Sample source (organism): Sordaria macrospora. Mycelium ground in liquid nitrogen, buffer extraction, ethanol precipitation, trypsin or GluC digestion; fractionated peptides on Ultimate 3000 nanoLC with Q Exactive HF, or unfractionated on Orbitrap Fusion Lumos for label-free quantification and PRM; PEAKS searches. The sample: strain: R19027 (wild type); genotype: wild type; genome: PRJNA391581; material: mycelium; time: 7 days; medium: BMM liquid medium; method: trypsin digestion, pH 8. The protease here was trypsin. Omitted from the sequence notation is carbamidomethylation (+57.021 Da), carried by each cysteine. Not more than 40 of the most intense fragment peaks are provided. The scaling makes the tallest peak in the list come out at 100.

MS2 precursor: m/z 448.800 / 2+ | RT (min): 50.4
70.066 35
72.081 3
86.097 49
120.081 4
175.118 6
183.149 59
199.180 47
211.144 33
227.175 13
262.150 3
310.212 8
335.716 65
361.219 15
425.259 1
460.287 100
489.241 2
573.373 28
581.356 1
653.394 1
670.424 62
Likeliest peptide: LLPIVVSR - 99%
Modified residues: none; Monoisotopic mass: 895.5855 Da; Bonds covered: 6 of 7; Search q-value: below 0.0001; Species: Sordaria macrospora; Order taken from the database: none
Marked peaks: {"175.118": "y1", "262.150": "y2", "361.219": "y3", "460.287": "y4", "573.373": "y5", "670.424": "y6", "335.716": "y6++", "227.175": "b2", "653.394": "y6-NH3", "199.180": "a2", "183.149": "LP-CO internal", "211.144": "LP internal", "310.212": "PIV internal", "70.066": "imm P", "72.081": "imm V", "86.097": "imm L/I"}